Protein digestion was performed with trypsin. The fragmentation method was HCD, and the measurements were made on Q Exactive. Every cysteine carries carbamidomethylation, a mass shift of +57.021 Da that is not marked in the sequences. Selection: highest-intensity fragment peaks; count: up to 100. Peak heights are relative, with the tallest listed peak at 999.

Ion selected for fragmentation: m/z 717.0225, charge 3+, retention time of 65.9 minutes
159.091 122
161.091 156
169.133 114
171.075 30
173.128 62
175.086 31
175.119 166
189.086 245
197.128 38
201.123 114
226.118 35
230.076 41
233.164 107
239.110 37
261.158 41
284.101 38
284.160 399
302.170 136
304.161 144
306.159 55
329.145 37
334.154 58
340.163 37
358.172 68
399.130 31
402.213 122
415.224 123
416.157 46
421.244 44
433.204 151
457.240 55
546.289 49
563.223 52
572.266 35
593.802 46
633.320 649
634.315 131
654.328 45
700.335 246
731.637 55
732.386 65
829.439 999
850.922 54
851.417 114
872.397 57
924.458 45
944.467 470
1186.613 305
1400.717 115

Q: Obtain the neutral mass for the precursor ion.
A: 2148.046 Da, the result of (m/z minus 1.00728) times 3.

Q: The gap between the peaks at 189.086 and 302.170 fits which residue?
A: Taking the difference yields 113.084, in agreement with leucine or isoleucine (L/I), residue mass 113.084.

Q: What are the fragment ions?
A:
175.119 y1
304.161 y2
433.204 y3
546.289 y4
633.320 y5
732.386 y6
829.439 y7
415.224 y7²⁺
944.467 y8
1186.613 y9
593.802 y9²⁺
1400.717 y11
850.922 y13²⁺
924.458 y14²⁺
654.328 y15³⁺
189.086 b2
302.170 b3
171.075 b2-H2O
284.160 b3-H2O
700.335 b11-H2O²⁺
161.091 a2
169.133 internal-PV-CO
173.128 internal-SI-CO
197.128 internal-PV
201.123 internal-SI
230.076 internal-ND
233.164 internal-IF-CO
261.158 internal-IF
306.159 internal-FW-CO
329.145 internal-NDV
334.154 internal-FW
358.172 internal-K[GG]D
416.157 internal-WND
457.240 internal-DVK[GG]
563.223 internal-FWND
572.266 internal-DVK[GG]D
159.091 imm. W

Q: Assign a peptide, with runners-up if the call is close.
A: TSIFWNDVK[GG]DPVSIEER
How sure: confident